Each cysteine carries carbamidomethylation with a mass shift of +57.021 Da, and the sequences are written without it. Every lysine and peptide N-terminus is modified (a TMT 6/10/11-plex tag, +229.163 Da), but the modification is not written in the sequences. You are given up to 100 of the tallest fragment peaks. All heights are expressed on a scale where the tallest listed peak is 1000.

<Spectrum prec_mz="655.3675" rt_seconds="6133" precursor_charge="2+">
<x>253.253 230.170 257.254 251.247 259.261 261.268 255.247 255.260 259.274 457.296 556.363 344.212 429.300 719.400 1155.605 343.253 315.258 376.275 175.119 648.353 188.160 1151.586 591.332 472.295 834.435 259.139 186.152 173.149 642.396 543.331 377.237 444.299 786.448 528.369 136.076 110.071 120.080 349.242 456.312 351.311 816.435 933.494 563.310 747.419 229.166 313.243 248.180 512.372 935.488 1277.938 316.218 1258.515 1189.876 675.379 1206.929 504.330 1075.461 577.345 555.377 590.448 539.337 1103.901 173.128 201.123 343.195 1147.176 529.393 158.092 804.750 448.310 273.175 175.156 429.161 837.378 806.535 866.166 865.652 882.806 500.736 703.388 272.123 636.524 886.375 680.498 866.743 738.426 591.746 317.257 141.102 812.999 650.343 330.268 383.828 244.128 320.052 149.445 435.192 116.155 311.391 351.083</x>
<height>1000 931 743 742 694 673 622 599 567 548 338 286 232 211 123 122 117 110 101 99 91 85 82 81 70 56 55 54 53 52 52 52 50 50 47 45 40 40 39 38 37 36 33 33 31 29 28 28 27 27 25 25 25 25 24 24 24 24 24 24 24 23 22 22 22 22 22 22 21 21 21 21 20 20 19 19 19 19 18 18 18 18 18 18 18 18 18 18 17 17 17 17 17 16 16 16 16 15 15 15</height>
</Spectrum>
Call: FVDGVSTVTR (confidence 90%)
Formula: C55[13C]4H97N14[15N]O18 | Monoisotopic mass: 1308.7241 Da | Matched intensity: 17% | Backbone bonds with an ion: 7 of 9 | Source protein: Structural maintenance of chromosomes protein (MGAL_10B034073, A0A8B6DBH7) | Observed mass: 1308.720 Da | Residues whose order the peaks leave open: S6-T7, V8-T9
Matched peaks: 120.08 Imm-F; 158.09 y1-NH3+; 175.12 y1+; 230.17 cleaved tag; 259.14 y2-NH3+; 349.24 a1+; 377.24 b1+; 448.31 a2+; 563.31 y5+; 591.33 b3+; 648.35 b4+; 719.40 y7+; 747.42 b5+; 816.44 b6-H2O+; 834.44 y8+; 933.49 y9+; 935.49 b7+

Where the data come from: The sample derives from Mytilus galloprovincialis. Sample details: material: oocytes; multiplexed conditions: seawater control, DMSO 1.5 M, ethylene glycol 1.5 M, each cryoprotectant with flash freezing or monitored slow freezing; fraction: 5. The peptides result from digestion with trypsin. For these measurements the instrument was LTQ Orbitrap Elite.